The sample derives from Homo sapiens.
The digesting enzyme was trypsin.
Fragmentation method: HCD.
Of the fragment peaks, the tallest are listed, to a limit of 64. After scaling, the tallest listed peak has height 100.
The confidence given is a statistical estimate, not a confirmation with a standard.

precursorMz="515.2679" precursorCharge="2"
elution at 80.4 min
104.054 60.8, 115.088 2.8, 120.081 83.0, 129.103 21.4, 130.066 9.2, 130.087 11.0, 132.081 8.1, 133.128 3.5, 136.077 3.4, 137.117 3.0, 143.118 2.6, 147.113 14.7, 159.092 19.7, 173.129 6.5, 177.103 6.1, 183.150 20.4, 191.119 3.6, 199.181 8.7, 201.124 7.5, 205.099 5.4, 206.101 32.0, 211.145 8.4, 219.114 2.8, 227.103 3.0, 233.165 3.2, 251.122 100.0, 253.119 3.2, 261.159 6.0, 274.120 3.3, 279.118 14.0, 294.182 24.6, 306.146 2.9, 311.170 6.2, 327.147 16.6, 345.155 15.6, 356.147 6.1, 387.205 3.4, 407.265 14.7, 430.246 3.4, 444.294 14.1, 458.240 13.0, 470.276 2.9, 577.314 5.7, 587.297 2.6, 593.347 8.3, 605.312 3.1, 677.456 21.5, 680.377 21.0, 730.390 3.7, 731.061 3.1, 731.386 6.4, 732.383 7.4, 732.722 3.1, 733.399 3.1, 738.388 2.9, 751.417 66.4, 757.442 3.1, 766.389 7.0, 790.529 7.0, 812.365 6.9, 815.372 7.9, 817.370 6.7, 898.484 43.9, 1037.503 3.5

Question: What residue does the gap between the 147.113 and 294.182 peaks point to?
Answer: The observed gap, 147.069, agrees with the residue mass of phenylalanine (F), 147.068.

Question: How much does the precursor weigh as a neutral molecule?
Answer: Subtract 1.00728 from the m/z and multiply the result by 2: 1028.521 Da.

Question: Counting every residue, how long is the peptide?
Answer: 8 amino acid residues.

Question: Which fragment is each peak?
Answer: 104.054: imm(M); 120.081: imm(F); 129.103: y1-H2O; 130.087: y1-NH3; 147.113: y1; 159.092: imm(W); 191.119: int. FA-CO; 219.114: int. FA; 233.165: int. LF-CO; 251.122: a2; 261.159: int. LF; 274.120: int. SW; 279.118: b2; 294.182: y2; 306.146: int. FAS; 327.147: int. ASW-H2O; 345.155: int. ASW; 387.205: int. SWL; 407.265: y3; 458.240: int. ASWL; 593.347: y4; 680.377: y5; 733.399: y6-H2O; 751.417: y6; 898.484: y7

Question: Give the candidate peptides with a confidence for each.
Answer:
#1 MFASWLFK | 0.99

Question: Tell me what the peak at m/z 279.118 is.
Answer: The peak at m/z 279.118 belongs to b2, i.e. the first 2 residues (MF), charge 1+.

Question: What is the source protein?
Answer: Ral GTPase-activating protein subunit alpha-2 (RALGAPA2, Q2PPJ7), residues 993 to 1000.

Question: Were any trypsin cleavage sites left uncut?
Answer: None present.

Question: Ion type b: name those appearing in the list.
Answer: b2.